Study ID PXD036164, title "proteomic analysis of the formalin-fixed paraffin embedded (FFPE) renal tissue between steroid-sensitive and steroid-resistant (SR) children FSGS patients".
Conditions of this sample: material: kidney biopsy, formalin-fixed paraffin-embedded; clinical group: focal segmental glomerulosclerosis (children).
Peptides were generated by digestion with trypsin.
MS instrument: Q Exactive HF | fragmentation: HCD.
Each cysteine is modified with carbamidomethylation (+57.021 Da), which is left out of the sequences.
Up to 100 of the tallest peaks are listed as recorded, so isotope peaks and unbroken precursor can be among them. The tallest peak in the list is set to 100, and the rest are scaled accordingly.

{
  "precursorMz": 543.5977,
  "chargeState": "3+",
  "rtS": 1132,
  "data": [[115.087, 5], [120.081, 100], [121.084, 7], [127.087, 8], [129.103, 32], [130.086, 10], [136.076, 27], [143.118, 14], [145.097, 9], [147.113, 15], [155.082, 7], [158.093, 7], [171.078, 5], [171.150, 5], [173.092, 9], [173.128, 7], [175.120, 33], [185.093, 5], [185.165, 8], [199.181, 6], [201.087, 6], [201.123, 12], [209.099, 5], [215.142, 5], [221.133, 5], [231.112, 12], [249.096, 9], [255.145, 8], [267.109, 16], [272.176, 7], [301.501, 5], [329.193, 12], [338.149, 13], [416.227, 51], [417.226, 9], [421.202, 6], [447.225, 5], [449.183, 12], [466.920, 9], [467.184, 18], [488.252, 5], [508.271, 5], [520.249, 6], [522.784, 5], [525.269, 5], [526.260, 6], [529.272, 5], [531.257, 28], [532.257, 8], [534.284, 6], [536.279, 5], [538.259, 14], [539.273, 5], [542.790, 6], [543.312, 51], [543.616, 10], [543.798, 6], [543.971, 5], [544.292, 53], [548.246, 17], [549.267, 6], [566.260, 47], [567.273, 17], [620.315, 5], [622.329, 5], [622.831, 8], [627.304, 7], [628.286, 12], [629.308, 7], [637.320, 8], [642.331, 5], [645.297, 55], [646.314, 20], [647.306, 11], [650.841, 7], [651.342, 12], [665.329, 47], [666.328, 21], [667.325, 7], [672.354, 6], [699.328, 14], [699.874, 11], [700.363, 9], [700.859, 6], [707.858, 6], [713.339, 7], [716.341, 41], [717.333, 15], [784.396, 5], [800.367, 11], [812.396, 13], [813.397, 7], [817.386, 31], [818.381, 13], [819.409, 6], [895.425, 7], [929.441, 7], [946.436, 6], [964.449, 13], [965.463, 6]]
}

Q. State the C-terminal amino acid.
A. The residue is arginine (R).

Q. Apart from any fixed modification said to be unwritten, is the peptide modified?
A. The answer is no.

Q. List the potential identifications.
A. EHAEVVFTANDSGPR, very high, 99%

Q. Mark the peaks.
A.
| m/z | ion |
|---|---|
| 120.081 | imm(F) |
| 121.084 | imm(F) M+1 |
| 127.087 | internal GP-CO |
| 145.097 | internal TA-CO |
| 155.082 | internal GP |
| 158.093 | y1-NH3 |
| 173.092 | internal TA |
| 175.120 | y1 |
| 201.087 | internal AE |
| 249.096 | b2-H2O |
| 255.145 | y2-NH3 |
| 267.109 | b2 |
| 272.176 | y2 |
| 329.193 | y3 |
| 338.149 | b3 |
| 416.227 | y4 |
| 449.183 | b4-H2O |
| 467.184 | b4 |
| 531.257 | y5 |
| 532.257 | y5 M+1 |
| 548.246 | b5-H2O |
| 566.260 | b5 |
| 637.320 | y12-H2O²⁺ |
| 645.297 | y6 |
| 646.314 | y12²⁺ |
| 647.306 | b6-H2O |
| 665.329 | b6 |
| 666.328 | b6 M+1 |
| 667.325 | b6 M+2 |
| 716.341 | y7 |
| 800.367 | y8-NH3 |
| 812.396 | b7 |
| 813.397 | b7 M+1 |
| 817.386 | y8 |
| 895.425 | b8-H2O |
| 946.436 | y9-H2O |
| 964.449 | y9 |

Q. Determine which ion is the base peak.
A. What appears at m/z 120.081 is imm(F), namely the immonium ion of phenylalanine.